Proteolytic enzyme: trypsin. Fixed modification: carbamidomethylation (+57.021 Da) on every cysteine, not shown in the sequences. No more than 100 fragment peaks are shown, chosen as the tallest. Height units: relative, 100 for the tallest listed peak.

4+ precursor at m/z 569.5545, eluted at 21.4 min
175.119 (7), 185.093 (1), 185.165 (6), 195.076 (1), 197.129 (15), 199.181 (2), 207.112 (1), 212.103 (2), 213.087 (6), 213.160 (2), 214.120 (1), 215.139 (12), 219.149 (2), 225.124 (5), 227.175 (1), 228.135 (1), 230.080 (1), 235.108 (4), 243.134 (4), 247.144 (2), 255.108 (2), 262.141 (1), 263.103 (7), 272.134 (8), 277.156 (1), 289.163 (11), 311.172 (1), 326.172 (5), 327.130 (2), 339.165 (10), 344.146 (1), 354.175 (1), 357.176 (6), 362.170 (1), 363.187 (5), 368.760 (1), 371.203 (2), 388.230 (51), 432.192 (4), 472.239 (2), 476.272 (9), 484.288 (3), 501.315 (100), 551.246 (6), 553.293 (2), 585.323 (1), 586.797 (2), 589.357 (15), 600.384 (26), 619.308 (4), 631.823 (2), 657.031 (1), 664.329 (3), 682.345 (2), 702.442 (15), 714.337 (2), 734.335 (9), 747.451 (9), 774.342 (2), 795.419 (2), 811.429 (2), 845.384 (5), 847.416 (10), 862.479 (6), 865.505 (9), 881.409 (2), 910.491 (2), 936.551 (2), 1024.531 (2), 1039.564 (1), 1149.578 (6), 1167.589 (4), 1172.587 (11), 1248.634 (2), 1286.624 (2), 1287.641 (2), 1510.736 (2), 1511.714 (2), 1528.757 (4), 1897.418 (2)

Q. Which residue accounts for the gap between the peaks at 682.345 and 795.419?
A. That is a gap of 113.074, so it matches leucine or isoleucine (L/I) (residue mass 113.084).

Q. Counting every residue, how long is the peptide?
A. Length: 19 residues.

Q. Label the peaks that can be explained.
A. 175.119 [y1], 185.093 [int(PD-CO)], 185.165 [int(VI-CO)], 199.181 [int(II-CO)], 212.103 [int(NP)], 213.087 [int(PD)], 213.160 [int(VI)], 214.120 [int(VN)], 215.139 [a2], 219.149 [int(VF-CO)], 225.124 [b2-H2O], 227.175 [int(II)], 228.135 [int(IN)], 235.108 [int(FD-CO)], 243.134 [b2], 247.144 [int(VF)], 263.103 [int(FD)], 272.134 [y2-NH3], 289.163 [y2], 326.172 [int(PDI)], 327.130 [int(NPD)], 339.165 [b3-H2O], 344.146 [int(DEV)], 357.176 [b3], 362.170 [int(VFD)], 371.203 [y3-NH3], 388.230 [y3], 472.239 [int(KDEV)], 484.288 [y4-NH3], 501.315 [y4], 551.246 [b5-H2O], 600.384 [y5], 664.329 [b6-H2O], 682.345 [b6], 747.451 [y6], 795.419 [b7], 862.479 [y7], 1149.578 [b10-H2O], 1167.589 [b10], 1510.736 [b13-H2O], 1528.757 [b13]

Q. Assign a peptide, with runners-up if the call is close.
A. EINPDIIKDEVFDFVIVNR
Probability: 99%
Other possibilities: none found

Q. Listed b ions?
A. b2, b3, b6, b7, b10 and b13.

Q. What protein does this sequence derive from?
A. Cag pathogenicity island protein 24 (cag24, A0A2Z5W8U4, Helicobacter pylori), residues 77 to 95 (not unique: other genes encoding it, 1).

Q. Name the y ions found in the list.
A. y1, y2, y3, y4, y5, y6 and y7.